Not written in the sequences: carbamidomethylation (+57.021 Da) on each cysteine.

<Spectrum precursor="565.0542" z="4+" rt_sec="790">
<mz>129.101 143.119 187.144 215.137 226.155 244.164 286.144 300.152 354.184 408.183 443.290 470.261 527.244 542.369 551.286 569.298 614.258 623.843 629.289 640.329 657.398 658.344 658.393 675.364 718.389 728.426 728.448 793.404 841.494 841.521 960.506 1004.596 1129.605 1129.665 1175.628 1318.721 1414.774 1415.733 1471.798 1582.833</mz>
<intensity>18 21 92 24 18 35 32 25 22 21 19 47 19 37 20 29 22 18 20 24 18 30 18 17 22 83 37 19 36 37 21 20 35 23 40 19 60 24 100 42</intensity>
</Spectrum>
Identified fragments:
244.164,y2+
443.290,y4+
542.369,y5+
657.398,y6+
728.426,y7+
841.521,y8+
1004.596,y9+
1175.628,y11+
623.843,y12++
1414.774,y14+
1471.798,y15+
215.137,b2+
658.344,b7+
129.101,y1-H2O+
226.155,y2-H2O+
1582.833,y16-NH3+
569.298,b6-H2O+
640.329,b7-H2O+
187.144,a2+
Candidate: TIGLDSAQGPAAGNYIADVAKPK
P(correct): 99%
Modified residues: none
Mass error: +5.6 ppm
Bonds covered: 13 of 22
Observed mass: 2256.188 Da
Order not shown by the fragments: T1-I2, G3-A7, P10-A11, G13-N14, A20-K21, P22-K23

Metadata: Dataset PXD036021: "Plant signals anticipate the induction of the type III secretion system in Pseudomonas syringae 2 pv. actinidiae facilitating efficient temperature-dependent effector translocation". This sample is of Pseudomonas syringae origin. The enzyme used for digestion was trypsin. Instrument = TripleTOF 5600.